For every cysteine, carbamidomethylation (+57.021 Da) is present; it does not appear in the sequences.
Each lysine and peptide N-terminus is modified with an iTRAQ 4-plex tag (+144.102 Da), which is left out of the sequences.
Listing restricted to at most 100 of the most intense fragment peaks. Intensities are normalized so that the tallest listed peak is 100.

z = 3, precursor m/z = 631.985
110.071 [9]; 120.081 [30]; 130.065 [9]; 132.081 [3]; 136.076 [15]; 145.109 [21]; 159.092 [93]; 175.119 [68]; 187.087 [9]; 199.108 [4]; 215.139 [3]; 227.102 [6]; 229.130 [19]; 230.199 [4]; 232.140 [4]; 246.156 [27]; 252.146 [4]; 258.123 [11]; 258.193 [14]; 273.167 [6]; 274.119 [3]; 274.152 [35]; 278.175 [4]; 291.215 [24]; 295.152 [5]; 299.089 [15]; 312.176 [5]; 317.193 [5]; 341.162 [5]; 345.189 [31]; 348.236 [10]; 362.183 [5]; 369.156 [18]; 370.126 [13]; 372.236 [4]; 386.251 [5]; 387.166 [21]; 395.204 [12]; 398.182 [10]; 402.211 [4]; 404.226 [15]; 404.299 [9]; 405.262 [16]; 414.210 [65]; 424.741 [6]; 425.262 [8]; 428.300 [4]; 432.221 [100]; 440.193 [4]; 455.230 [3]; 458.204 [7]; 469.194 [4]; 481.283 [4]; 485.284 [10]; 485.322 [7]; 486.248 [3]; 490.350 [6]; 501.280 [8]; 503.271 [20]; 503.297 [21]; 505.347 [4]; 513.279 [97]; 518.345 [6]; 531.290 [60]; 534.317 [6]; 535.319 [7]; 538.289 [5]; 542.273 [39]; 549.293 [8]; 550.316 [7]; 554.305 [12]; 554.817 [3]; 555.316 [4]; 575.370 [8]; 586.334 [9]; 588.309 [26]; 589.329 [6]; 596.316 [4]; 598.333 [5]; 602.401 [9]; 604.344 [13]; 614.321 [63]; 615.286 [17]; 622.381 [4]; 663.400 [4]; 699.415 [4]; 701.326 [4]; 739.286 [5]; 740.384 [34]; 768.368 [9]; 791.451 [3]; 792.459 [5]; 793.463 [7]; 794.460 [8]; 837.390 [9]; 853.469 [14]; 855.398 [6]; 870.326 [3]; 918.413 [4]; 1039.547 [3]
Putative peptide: SYFPESWLWEIHR (99%)
Theoretical neutral mass: 1892.9332 Da; Share of listed intensity explained: 28%; Bond coverage: 11 of 12; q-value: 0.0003; Measured neutral mass: 1892.933 Da; Order not shown by the fragments: P4-E5
What each peak is: 159.092 imm. W, 175.119 y1, 542.273 b3, 740.384 y5, 120.081 imm. F, 145.109 whole tag, 136.076 imm. Y, 853.469 y6, 554.305 y4, 395.204 b2, 837.390 b6-H2O, 110.071 imm. H, 768.368 b5, 425.262 y3, 855.398 b6, 312.176 y2, 295.152 y2-NH3, 362.183 y5-NH3(2+), 232.140 b1, 1039.547 y7, 486.248 WLW internal

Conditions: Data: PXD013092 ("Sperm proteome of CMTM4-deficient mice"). Source species: Mus musculus. Experimental condition: material: sperm; itraq mix: Cmtm4 knockout and wild type. Digestion of the proteins employed trypsin. Spectrometer: Q Exactive.